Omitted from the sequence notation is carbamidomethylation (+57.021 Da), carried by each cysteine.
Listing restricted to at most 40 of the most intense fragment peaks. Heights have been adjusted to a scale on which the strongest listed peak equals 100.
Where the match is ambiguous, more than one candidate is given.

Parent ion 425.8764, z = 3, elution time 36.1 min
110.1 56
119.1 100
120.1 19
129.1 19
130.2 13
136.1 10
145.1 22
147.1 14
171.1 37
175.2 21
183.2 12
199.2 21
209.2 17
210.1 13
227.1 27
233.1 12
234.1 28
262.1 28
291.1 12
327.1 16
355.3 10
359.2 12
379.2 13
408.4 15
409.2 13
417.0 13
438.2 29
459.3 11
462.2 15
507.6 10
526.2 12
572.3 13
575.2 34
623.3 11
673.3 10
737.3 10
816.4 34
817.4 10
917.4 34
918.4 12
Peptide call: TCPTGAIHFGSK (confident)
Modifications: only the fixed ones; Monoisotopic mass: 1274.6078 Da; Cleavages seen: 8 of 11; Residues the ladder does not order: T1-C2, G5-I7
Interpreted peaks:
ion	m/z
imm(H)	110.1
y1-18	129.1
y1	147.1
y2	234.1
b2	262.1
y3	291.1
b3	359.2
y4	438.2
y9^2+	459.3
y10^2+	507.6
y5	575.2
y8	816.4
y8 iso1	817.4
y9	917.4
y9 iso1	918.4

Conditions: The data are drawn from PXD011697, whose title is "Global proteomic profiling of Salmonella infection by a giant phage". Organism: Salmonella phage SPN3US. The sample: material: cells; medium: M9CA medium with glucose. Digest: trypsin. These spectra were measured on Orbitrap Fusion Lumos. Fragment tolerance: 0.5 m/z.